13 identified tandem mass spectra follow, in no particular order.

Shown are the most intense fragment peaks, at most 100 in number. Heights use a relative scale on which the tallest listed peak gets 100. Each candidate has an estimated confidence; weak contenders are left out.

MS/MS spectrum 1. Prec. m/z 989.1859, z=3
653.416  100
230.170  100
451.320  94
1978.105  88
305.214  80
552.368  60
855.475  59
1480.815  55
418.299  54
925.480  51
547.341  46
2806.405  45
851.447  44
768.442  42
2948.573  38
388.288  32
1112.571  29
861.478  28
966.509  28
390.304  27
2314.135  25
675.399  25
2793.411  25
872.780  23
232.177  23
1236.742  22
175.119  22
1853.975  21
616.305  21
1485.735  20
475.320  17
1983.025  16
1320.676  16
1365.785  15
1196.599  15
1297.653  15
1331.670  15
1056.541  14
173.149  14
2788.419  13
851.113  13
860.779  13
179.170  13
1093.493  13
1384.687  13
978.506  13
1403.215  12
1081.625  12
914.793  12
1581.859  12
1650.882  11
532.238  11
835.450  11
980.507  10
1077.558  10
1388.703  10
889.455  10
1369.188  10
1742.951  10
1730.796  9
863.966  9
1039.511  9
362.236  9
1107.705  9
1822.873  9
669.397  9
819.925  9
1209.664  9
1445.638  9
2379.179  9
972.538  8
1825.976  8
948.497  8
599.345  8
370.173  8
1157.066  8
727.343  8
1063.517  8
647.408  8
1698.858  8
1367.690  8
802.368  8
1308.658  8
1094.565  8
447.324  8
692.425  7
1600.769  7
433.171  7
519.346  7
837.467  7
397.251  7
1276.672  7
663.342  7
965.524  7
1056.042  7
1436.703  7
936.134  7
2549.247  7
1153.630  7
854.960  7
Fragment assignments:
| m/z | ion |
|---|---|
| 451.320 | y1 |
| 552.368 | y2 |
| 653.416 | y3 |
| 768.442 | y4 |
| 855.475 | y5 |
| 1112.571 | y7 |
| 1297.653 | y9 |
| 1384.687 | y10 |
| 1485.735 | y11 |
| 1600.769 | y12 |
| 418.299 | b1 |
| 547.341 | b2 |
| 675.399 | b3 |
| 1107.705 | b4 |
| 1236.742 | b5 |
| 1365.785 | b6 |
| 1480.815 | b7 |
| 1581.859 | b8 |
| 1853.975 | b11 |
| 1983.025 | b12 |
| 1056.042 | b13(2+) |
| 1157.066 | b15(2+) |
| 837.467 | y5-H2O |
| 965.524 | y6-H2O |
| 966.509 | y6-NH3 |
| 1094.565 | y7-H2O |
| 1650.882 | b9-H2O |
| 390.304 | a1 |
| 519.346 | a2 |
| 647.408 | a3 |
| 1825.976 | a11 |
| 305.214 | cleaved tag |
| 1056.541 | b13(2+) iso1 |
Likeliest peptide: (tmtpro)-LEQK(tmtpro)EEDTSGQEQSDTTK(tmtpro) - almost certain
PTMs: a TMTpro tag on the N-terminus, a TMTpro tag on K4 and a TMTpro tag on K18
Backbone bonds with an ion: 16 of 17

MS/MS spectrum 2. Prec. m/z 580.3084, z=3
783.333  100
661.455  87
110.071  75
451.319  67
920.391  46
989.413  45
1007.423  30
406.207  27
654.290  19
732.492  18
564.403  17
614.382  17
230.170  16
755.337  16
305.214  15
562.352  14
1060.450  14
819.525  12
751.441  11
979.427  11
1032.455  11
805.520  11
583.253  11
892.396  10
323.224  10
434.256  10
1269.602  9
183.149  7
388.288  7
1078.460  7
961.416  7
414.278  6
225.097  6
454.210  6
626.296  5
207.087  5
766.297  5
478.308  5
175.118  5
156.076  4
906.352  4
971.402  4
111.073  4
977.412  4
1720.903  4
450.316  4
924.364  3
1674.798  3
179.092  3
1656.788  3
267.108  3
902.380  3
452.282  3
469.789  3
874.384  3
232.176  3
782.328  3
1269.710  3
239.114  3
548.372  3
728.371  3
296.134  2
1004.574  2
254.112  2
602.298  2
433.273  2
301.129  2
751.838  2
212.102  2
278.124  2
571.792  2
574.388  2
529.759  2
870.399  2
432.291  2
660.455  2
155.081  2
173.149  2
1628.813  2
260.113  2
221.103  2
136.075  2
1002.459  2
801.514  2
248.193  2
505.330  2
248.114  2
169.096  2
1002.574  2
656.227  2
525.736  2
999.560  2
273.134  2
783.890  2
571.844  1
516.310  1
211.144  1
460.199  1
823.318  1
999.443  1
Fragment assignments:
| m/z | ion |
|---|---|
| 451.319 | y1 |
| 564.403 | y2 |
| 661.455 | y3 |
| 732.492 | y4 |
| 819.525 | y5 |
| 434.256 | b1 |
| 583.253 | b2 |
| 654.290 | b3 |
| 783.333 | b4 |
| 920.391 | b5 |
| 1007.423 | b6 |
| 1078.460 | b7 |
| 801.514 | y5-H2O |
| 469.789 | y6-H2O(2+) |
| 902.380 | b5-H2O |
| 989.413 | b6-H2O |
| 1060.450 | b7-H2O |
| 626.296 | a3 |
| 755.337 | a4 |
| 892.396 | a5 |
| 979.427 | a6 |
| 169.096 | int AP |
| 183.149 | int PI-CO |
| 207.087 | int HS-H2O |
| 211.144 | int PI |
| 225.097 | int HS |
| 239.114 | int EH-CO |
| 267.108 | int EH |
| 278.124 | int HSA-H2O |
| 296.134 | int HSA |
| 110.071 | imm. H |
| 305.214 | cleaved tag |
| 111.073 | imm. H iso1 |
Likeliest peptide: [+304.2071]-EC[+45.9877]AEHSAPIK[+304.2071] - highly likely

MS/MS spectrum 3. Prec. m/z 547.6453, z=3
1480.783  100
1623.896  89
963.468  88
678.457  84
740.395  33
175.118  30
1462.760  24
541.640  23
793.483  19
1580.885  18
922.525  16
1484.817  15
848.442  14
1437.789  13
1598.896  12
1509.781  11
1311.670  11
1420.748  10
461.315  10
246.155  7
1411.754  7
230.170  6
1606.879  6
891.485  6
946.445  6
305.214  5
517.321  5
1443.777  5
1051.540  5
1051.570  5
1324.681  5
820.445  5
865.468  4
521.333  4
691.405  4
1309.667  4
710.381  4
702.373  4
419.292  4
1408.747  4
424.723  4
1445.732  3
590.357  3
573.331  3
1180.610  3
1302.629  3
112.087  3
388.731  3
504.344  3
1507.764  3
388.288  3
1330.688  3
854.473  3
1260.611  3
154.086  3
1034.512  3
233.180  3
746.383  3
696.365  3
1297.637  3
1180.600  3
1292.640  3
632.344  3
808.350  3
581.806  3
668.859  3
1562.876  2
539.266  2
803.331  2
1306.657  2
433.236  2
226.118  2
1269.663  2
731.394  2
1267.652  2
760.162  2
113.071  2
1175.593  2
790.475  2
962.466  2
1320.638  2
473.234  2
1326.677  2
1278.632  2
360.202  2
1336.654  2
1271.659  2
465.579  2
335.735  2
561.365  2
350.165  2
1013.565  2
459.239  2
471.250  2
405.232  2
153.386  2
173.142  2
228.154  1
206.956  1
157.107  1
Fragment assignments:
| m/z | ion |
|---|---|
| 175.118 | y1 |
| 678.457 | y3 |
| 793.483 | y4 |
| 922.525 | y5 |
| 1051.570 | y6 |
| 1180.610 | y7 |
| 461.315 | b1 |
| 590.357 | b2 |
| 360.202 | b3(2+) |
| 848.442 | b4 |
| 424.723 | b4(2+) |
| 963.468 | b5 |
| 1034.512 | b6 |
| 157.107 | y1-H2O |
| 388.731 | y4-NH3(2+) |
| 581.806 | y7-H2O(2+) |
| 573.331 | b2-NH3 |
| 702.373 | b3-NH3 |
| 946.445 | b5-NH3 |
| 473.234 | b5-H2O(2+) |
| 691.405 | a3 |
| 820.445 | a4 |
| 541.640 | parent-H2O(3+) |
| 112.087 | imm. R-NH3 |
| 305.214 | cleaved tag |
Likeliest peptide: (tmtpro)-REEEDAK(tmtpro)R - almost certain
PTMs: a TMTpro tag on the N-terminus and a TMTpro tag on K7
Backbone bonds with an ion: 7 of 7

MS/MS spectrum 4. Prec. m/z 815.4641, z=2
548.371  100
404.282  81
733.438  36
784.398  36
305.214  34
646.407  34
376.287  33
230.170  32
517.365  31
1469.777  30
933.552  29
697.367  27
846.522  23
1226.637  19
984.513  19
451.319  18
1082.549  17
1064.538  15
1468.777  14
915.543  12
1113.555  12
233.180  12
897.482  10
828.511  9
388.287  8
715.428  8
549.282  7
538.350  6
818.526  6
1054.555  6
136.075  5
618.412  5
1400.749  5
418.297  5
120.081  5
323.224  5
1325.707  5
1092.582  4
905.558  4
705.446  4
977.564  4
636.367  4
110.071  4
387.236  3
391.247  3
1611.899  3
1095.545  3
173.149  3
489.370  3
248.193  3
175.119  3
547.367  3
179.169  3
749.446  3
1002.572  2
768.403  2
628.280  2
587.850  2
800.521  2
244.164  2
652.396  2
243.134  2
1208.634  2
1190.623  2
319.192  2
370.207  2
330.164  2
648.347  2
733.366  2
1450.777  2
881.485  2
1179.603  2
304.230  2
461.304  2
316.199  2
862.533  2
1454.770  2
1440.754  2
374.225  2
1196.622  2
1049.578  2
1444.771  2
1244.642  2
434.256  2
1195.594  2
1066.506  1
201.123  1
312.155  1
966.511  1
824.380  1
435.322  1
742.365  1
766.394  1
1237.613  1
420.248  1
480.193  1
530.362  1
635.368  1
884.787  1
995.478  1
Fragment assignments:
| m/z | ion |
|---|---|
| 451.319 | y1 |
| 548.371 | y2 |
| 697.367 | y3 |
| 784.398 | y4 |
| 897.482 | y5 |
| 984.513 | y6 |
| 1113.555 | y7 |
| 1226.637 | y8 |
| 404.282 | b1 |
| 517.365 | b2 |
| 646.407 | b3 |
| 733.438 | b4 |
| 846.522 | b5 |
| 933.552 | b6 |
| 1082.549 | b7 |
| 1179.603 | b8 |
| 530.362 | y2-H2O |
| 766.394 | y4-H2O |
| 966.511 | y6-H2O |
| 1095.545 | y7-H2O |
| 1208.634 | y8-H2O |
| 715.428 | b4-H2O |
| 828.511 | b5-H2O |
| 915.543 | b6-H2O |
| 1064.538 | b7-H2O |
| 376.287 | a1 |
| 489.370 | a2 |
| 618.412 | a3 |
| 705.446 | a4 |
| 818.526 | a5 |
| 905.558 | a6 |
| 1054.555 | a7 |
| 201.123 | int SL |
| 243.134 | int LE |
| 312.155 | int LES-H2O |
| 330.164 | int LES |
| 305.214 | cleaved tag |
Likeliest peptide: [+304.2071]-VLESLSC[+45.9877]PK[+304.2071] - highly likely

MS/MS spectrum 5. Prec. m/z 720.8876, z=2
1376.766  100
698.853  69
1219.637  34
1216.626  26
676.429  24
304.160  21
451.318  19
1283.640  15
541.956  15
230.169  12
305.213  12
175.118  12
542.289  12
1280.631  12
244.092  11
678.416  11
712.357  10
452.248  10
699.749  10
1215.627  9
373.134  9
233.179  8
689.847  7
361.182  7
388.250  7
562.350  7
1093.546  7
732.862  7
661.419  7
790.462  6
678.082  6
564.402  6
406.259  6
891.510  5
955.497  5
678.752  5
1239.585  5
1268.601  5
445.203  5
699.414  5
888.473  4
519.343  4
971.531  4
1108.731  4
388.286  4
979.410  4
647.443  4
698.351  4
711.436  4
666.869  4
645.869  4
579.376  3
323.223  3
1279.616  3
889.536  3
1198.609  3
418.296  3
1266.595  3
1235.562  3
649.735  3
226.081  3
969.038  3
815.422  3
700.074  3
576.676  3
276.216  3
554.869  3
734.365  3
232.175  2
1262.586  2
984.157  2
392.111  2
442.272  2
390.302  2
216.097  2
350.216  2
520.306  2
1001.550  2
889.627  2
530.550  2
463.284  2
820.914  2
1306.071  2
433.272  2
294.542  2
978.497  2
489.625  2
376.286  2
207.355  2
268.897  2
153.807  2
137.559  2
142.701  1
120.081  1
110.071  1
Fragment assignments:
| m/z | ion |
|---|---|
| 175.118 | y1 |
| 304.160 | y2 |
| 978.497 | y8 |
| 406.259 | b1 |
| 463.284 | b2 |
| 562.350 | b3 |
| 661.419 | b4 |
| 790.462 | b5 |
| 889.536 | b6 |
| 815.422 | y7-CH4SO |
| 305.213 | cleaved tag |
Likeliest peptide: (tmtpro)-TGVVEVTM(ox)ER - highly likely
PTMs: a TMTpro tag on the N-terminus and oxidation on M8
Backbone bonds with an ion: 8 of 9

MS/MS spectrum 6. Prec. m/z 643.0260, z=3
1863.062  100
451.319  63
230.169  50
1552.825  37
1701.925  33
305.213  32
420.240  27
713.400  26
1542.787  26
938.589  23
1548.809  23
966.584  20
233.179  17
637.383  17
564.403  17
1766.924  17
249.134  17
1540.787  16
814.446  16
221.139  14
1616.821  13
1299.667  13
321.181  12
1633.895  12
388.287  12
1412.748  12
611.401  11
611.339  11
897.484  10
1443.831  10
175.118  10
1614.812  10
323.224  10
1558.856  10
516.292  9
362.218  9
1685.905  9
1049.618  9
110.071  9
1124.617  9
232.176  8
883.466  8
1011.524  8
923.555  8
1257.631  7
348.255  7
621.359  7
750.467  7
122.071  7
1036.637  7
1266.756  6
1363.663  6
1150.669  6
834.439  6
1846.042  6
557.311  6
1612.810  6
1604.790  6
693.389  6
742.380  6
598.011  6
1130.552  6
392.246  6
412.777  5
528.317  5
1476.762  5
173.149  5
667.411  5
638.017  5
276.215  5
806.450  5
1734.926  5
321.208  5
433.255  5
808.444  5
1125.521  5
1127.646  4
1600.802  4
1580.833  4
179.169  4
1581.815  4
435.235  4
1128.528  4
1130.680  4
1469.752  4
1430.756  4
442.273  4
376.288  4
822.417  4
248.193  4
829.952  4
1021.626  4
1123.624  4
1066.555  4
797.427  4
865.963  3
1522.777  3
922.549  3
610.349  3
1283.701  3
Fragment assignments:
| m/z | ion |
|---|---|
| 451.319 | y1 |
| 564.403 | y2 |
| 713.400 | y3 |
| 814.446 | y4 |
| 420.240 | b1 |
| 966.584 | b3 |
| 557.311 | b4(2+) |
| 1363.663 | b6 |
| 797.427 | y4-NH3 |
| 897.484 | y5-CH4SO |
| 1011.524 | y6-CH4SO |
| 1443.831 | y7-CH4SO |
| 1049.618 | b4-CH4SO |
| 1150.669 | b5-CH4SO |
| 1299.667 | b6-CH4SO |
| 1412.748 | b7-CH4SO |
| 392.246 | a1 |
| 938.589 | a3 |
| 305.213 | cleaved tag |
Likeliest peptide: [+304.2071]-DK[+304.2071]NM[+15.9949]TC[+45.9877]IK[+304.2071] - highly likely

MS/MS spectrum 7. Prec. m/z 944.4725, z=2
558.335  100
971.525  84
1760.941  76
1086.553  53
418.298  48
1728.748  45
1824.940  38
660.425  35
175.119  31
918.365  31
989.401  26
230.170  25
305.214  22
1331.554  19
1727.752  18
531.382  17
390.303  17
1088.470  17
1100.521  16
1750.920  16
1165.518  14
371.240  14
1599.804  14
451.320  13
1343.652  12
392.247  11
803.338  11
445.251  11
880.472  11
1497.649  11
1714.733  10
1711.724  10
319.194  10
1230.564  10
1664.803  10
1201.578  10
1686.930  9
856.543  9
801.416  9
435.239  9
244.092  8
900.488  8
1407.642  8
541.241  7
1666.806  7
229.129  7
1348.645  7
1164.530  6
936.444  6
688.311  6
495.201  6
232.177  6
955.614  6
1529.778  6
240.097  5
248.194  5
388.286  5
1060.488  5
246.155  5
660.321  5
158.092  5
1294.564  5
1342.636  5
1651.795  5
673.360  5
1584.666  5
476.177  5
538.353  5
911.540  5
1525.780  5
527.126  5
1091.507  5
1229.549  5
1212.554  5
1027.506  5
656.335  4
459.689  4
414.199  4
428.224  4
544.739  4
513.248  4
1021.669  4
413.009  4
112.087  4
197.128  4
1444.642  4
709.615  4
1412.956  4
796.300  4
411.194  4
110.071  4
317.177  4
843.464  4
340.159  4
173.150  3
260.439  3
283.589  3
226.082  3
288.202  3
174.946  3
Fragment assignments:
| m/z | ion |
|---|---|
| 175.119 | y1 |
| 288.202 | y2 |
| 435.239 | y3 |
| 418.298 | b1 |
| 531.382 | b2 |
| 660.425 | b3 |
| 856.543 | b5 |
| 955.614 | b6 |
| 158.092 | y1-NH3 |
| 371.240 | y3-CH4SO |
| 390.303 | a1 |
| 112.087 | imm. R-NH3 |
| 305.214 | cleaved tag |
Likeliest peptide: [+304.2071]-LLEPVVC[+45.9877]M[+15.9949]SDM[+15.9949]LR - highly likely

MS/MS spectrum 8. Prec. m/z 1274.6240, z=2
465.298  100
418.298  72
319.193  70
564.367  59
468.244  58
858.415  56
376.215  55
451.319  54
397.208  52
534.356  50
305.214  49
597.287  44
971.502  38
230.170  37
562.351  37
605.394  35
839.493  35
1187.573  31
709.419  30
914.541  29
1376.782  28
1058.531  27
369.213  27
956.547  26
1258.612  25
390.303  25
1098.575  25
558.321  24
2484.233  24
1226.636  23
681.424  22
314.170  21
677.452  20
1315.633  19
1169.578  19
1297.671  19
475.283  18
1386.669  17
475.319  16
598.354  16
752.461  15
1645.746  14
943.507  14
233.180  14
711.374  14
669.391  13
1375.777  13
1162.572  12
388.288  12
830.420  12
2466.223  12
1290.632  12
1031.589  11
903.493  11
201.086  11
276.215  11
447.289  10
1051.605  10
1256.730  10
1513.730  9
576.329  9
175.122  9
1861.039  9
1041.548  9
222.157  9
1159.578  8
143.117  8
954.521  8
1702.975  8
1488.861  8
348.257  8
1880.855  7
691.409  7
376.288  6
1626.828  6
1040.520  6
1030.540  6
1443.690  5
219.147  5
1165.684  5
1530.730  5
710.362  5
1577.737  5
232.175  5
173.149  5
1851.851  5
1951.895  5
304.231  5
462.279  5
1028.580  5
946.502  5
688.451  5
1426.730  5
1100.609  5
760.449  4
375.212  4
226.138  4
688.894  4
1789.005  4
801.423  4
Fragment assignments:
| m/z | ion |
|---|---|
| 451.319 | y1 |
| 598.354 | y2 |
| 669.391 | y3 |
| 903.493 | y5 |
| 1162.572 | y8 |
| 1290.632 | y10 |
| 1577.737 | y13 |
| 418.298 | b1 |
| 475.319 | b2 |
| 562.351 | b3 |
| 709.419 | b4 |
| 858.415 | b5 |
| 971.502 | b6 |
| 1058.531 | b7 |
| 1187.573 | b8 |
| 1258.612 | b9 |
| 1315.633 | b10 |
| 1386.669 | b11 |
| 1443.690 | b12 |
| 1530.730 | b13 |
| 1645.746 | b14 |
| 605.394 | y3-CH4SO |
| 752.461 | y4-CH4SO |
| 839.493 | y5-CH4SO |
| 954.521 | y6-CH4SO |
| 1041.548 | y7-CH4SO |
| 1098.575 | y8-CH4SO |
| 1226.636 | y10-CH4SO |
| 1297.671 | y11-CH4SO |
| 1626.828 | y14-CH4SO |
| 691.409 | b4-H2O |
| 1040.520 | b7-H2O |
| 390.303 | a1 |
| 534.356 | a3 |
| 681.424 | a4 |
| 830.420 | a5 |
| 943.507 | a6 |
| 1030.540 | a7 |
| 1159.578 | a8 |
| 305.214 | cleaved tag |
Likeliest peptide: [+304.2071]-LGSFC[+45.9877]LSEAGAGSDSFAM[+15.9949]K[+304.2071] - highly likely

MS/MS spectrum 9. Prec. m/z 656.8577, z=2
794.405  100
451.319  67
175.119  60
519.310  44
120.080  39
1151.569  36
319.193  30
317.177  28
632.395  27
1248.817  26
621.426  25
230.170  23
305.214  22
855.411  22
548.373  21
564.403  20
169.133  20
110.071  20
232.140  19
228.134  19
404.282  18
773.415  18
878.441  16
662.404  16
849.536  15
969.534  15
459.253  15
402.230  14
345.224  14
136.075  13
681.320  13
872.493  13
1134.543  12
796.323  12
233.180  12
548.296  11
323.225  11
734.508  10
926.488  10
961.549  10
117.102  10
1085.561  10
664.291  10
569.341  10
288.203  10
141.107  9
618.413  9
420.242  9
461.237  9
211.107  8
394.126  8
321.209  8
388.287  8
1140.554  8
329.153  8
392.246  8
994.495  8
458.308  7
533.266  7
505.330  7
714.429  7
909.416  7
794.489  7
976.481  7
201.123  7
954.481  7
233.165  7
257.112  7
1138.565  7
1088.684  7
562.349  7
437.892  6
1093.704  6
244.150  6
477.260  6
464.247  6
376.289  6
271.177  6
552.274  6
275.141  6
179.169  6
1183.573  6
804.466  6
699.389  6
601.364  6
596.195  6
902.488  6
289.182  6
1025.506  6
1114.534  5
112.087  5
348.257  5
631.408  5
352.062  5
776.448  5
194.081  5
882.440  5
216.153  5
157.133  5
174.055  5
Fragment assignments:
| m/z | ion |
|---|---|
| 175.119 | y1 |
| 288.203 | y2 |
| 681.320 | y5 |
| 794.405 | y6 |
| 404.282 | b1 |
| 519.310 | b2 |
| 632.395 | b3 |
| 878.441 | b5 |
| 1025.506 | b6 |
| 271.177 | y2-NH3 |
| 664.291 | y5-NH3 |
| 376.289 | a1 |
| 394.126 | int PC[+45.9877]F |
| 112.087 | imm. R-NH3 |
| 120.080 | imm. F |
| 305.214 | cleaved tag |
Likeliest peptide: [+304.2071]-VDLPC[+45.9877]FLR - highly likely

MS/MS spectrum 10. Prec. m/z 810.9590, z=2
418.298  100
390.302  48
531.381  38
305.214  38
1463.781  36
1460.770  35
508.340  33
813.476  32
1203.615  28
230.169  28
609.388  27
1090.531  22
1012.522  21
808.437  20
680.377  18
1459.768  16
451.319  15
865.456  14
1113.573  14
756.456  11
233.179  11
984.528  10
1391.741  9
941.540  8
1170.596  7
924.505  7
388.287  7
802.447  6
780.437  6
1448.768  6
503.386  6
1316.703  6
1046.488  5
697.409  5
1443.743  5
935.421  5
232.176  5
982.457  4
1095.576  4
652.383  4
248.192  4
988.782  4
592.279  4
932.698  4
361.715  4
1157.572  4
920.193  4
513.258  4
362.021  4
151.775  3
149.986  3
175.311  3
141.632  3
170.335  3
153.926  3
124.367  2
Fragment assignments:
| m/z | ion |
|---|---|
| 451.319 | y1 |
| 508.340 | y2 |
| 609.388 | y3 |
| 756.456 | y4 |
| 813.476 | y5 |
| 941.540 | y6 |
| 1090.531 | y7 |
| 1203.615 | y8 |
| 418.298 | b1 |
| 531.381 | b2 |
| 680.377 | b3 |
| 808.437 | b4 |
| 865.456 | b5 |
| 1012.522 | b6 |
| 1113.573 | b7 |
| 1170.596 | b8 |
| 924.505 | y6-NH3 |
| 390.302 | a1 |
| 503.386 | a2 |
| 652.383 | a3 |
| 780.437 | a4 |
| 984.528 | a6 |
| 802.447 | parent-NH3(2+) |
| 305.214 | cleaved tag |
Likeliest peptide: [+304.2071]-IIC[+45.9877]QGFTGK[+304.2071] - highly likely

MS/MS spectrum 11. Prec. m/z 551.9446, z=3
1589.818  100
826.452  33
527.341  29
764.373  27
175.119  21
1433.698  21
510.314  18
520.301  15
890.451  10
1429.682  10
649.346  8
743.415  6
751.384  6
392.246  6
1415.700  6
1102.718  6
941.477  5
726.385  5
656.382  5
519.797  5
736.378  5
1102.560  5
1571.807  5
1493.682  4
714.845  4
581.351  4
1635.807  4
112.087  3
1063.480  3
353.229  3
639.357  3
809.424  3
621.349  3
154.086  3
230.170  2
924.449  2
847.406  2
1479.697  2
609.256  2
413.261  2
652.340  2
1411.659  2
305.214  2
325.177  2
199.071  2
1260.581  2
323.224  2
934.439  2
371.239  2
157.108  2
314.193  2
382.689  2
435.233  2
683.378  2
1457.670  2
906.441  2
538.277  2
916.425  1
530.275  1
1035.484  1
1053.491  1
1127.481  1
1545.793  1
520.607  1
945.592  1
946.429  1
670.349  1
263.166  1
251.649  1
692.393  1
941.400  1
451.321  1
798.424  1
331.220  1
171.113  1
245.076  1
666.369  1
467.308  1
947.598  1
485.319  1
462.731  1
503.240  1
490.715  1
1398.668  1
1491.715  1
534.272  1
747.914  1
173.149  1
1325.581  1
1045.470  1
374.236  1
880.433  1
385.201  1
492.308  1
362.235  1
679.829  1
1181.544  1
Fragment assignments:
| m/z | ion |
|---|---|
| 175.119 | y1 |
| 331.220 | y2 |
| 527.341 | y4 |
| 656.382 | y5 |
| 743.415 | y6 |
| 890.451 | y7 |
| 503.240 | y8(2+) |
| 392.246 | b1 |
| 520.301 | b2 |
| 649.346 | b3 |
| 764.373 | b4 |
| 1127.481 | b7 |
| 1479.697 | b10 |
| 157.108 | y1-H2O |
| 314.193 | y2-NH3 |
| 413.261 | y3-NH3 |
| 510.314 | y4-NH3 |
| 639.357 | y5-NH3 |
| 726.385 | y6-NH3 |
| 826.452 | y7-CH4SO |
| 941.477 | y8-CH4SO |
| 847.406 | b5-CH4SO |
| 934.439 | b6-CH4SO |
| 1063.480 | b7-CH4SO |
| 1415.700 | b10-CH4SO |
| 492.308 | a2 |
| 621.349 | a3 |
| 736.378 | a4 |
| 353.229 | int PVR |
| 112.087 | imm. R-NH3 |
| 305.214 | cleaved tag |
Likeliest peptide: (tmtpro)-SQEDM(ox)SEPVRR - almost certain
PTMs: a TMTpro tag on the N-terminus and oxidation on M5
Backbone bonds with an ion: 9 of 10

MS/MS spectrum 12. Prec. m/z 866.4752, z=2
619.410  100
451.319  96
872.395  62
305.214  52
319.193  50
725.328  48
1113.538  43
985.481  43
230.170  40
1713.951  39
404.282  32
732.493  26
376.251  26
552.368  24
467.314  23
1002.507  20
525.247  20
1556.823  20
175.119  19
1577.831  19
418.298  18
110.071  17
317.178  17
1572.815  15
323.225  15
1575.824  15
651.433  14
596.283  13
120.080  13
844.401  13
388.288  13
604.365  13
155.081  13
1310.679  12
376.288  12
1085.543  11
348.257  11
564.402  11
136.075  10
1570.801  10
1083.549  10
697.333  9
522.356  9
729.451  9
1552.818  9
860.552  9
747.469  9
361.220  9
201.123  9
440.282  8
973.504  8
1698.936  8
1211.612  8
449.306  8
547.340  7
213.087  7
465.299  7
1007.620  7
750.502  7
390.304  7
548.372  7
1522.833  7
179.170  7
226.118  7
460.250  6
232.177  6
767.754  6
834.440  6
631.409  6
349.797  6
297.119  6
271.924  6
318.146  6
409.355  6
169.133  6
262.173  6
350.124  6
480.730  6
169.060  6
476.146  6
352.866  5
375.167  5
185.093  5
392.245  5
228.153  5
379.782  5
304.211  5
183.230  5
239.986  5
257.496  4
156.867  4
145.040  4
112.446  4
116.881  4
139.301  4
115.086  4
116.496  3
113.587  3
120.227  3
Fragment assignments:
| m/z | ion |
|---|---|
| 451.319 | y1 |
| 522.356 | y2 |
| 619.410 | y3 |
| 747.469 | y4 |
| 860.552 | y5 |
| 1007.620 | y6 |
| 376.251 | b1 |
| 525.247 | b2 |
| 596.283 | b3 |
| 725.328 | b4 |
| 872.395 | b5 |
| 985.481 | b6 |
| 1113.538 | b7 |
| 348.257 | a1 |
| 697.333 | a4 |
| 844.401 | a5 |
| 1085.543 | a7 |
| 120.080 | imm. F |
| 305.214 | cleaved tag |
Likeliest peptide: [+304.2071]-AC[+45.9877]AEFLQPAK[+304.2071] - highly likely

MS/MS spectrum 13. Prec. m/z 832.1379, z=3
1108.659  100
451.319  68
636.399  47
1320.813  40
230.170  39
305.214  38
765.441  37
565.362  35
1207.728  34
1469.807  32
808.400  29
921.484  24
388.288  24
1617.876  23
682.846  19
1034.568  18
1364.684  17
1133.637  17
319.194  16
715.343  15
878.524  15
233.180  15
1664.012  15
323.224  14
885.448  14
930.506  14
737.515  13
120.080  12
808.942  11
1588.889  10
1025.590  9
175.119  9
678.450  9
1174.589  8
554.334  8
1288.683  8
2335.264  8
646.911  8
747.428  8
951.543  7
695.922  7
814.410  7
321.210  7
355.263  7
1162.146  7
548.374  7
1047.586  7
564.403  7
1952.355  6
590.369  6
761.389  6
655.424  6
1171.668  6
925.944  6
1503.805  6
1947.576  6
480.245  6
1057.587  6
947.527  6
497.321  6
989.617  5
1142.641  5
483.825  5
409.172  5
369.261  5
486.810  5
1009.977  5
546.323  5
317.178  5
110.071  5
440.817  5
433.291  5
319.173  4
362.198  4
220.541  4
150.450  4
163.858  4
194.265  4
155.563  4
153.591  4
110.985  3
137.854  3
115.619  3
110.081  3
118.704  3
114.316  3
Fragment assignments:
| m/z | ion |
|---|---|
| 451.319 | y1 |
| 565.362 | y2 |
| 636.399 | y3 |
| 765.441 | y4 |
| 878.524 | y5 |
| 1025.590 | y6 |
| 1174.589 | y7 |
| 737.515 | b1 |
| 369.261 | b1(2+) |
| 433.291 | b2(2+) |
| 497.321 | b3(2+) |
| 1108.659 | b4 |
| 1207.728 | b5 |
| 1320.813 | b6 |
| 1469.807 | b7 |
| 808.942 | b8(2+) |
| 747.428 | y4-H2O |
| 546.323 | b4-NH3(2+) |
| 921.484 | b10-NH3(2+) |
| 120.080 | imm. F |
| 305.214 | cleaved tag |
Likeliest peptide: [+304.2071]-K[+304.2071]QQDVLC[+45.9877]FLEANK[+304.2071] - highly likely

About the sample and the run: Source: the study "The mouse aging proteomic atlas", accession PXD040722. Organism(s): Mus musculus. The sample was digested using trypsin. The instrument used was Orbitrap Fusion Lumos.